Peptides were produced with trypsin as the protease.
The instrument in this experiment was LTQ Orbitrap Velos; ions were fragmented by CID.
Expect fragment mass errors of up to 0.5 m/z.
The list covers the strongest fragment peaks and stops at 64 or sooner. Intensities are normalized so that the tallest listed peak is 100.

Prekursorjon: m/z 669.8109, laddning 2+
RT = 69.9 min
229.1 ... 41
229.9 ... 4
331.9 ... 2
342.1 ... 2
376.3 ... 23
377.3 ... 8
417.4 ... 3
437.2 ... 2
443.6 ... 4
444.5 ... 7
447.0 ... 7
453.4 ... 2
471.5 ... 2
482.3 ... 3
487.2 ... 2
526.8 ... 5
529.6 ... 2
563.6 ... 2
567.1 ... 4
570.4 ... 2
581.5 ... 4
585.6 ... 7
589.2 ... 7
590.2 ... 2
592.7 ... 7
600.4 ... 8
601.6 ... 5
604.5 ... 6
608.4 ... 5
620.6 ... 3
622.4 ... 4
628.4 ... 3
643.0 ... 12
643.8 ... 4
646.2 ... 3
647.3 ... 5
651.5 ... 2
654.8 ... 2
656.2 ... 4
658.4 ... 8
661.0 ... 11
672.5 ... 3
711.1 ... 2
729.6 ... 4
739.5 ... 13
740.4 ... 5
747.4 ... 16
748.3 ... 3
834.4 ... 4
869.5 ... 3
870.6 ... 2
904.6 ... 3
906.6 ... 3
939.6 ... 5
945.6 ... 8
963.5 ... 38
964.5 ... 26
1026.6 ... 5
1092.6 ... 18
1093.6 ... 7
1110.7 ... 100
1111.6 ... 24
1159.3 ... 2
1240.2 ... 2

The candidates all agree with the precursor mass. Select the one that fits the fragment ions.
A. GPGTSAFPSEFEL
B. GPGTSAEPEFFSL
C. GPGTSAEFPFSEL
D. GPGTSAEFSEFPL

It is D, GPGTSAEFSEFPL. Matching b and y ions: 3 for A, 5 for B, 7 for C and 12 for D.

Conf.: 99%
Matched peaks: 229.1 (y(2)); 376.3 (y(3)); 739.5 (y(6)); 939.6 (y(8)); 1026.6 (y(9)); 471.5 (b(6)); 600.4 (b(7)); 747.4 (b(8)); 834.4 (b(9)); 963.5 (b(10)); 1110.7 (b(11)); 453.4 (b(6)-H2O); 945.6 (b(10)-H2O); 1092.6 (b(11)-H2O); 661.0 (precursor-H2O^2); 377.3 (y(3) 13C); 740.4 (y(6) 13C); 748.3 (b(8) 13C); 964.5 (b(10) 13C); 1093.6 (b(11)-H2O 13C); 1111.6 (b(11) 13C)